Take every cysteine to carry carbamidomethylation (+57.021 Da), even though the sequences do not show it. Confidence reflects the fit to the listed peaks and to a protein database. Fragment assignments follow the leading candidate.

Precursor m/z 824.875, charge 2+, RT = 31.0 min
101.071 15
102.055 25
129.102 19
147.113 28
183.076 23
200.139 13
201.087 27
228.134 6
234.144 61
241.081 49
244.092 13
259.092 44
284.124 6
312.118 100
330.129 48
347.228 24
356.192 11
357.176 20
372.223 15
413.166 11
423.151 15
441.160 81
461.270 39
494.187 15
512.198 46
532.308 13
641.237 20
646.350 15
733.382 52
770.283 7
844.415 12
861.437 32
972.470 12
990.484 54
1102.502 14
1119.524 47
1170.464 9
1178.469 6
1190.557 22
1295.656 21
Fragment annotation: y1 +K at 147.113, y2 +S at 234.144, y3 +L at 347.228, y4 +N at 461.270, y5 +A at 532.308, y6 +N at 646.350, y7 +S at 733.382, y8 +Q at 861.437, y9 +E at 990.484, y10 +E at 1119.524, y11 +A at 1190.557, b2 +Q(deam)A at 201.087, b3 +E at 330.129, y1-18 at 129.102, y8-17 at 844.415, y9-18 at 972.470, y10-17 at 1102.502, b2-18 at 183.076, b3-18 at 312.118, b4-18 at 441.160, b5-18 at 512.198, b6-18 at 641.237, b7-18 at 770.283, a1 at 102.055, internal NL-28 at 200.139, internal NL at 228.134, internal EE-18 at 241.081, internal EE at 259.092, imm Q at 101.071
Leading candidate: Q(deam)AEEAEEQSNANLSK
Confidence: 90%
Other possibilities: none close
Elemental formula: C65H105N19O31; Calculated monoisotopic mass: 1647.7224 Da; Matched intensity: 87%; From protein: Myosin-8 (MYH8, P13535); Taxon: Homo sapiens; Neutral mass: 1647.735 Da; Order not fixed by the main ion series: Q1-A2

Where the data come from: Sample from Homo sapiens. Recorded for this sample: method: strong cation exchange fractionation; extract: strong cation exchange peptide fraction; fraction: SCX fraction 2. Enzymatic digestion was performed using trypsin. Fragmentation type: HCD.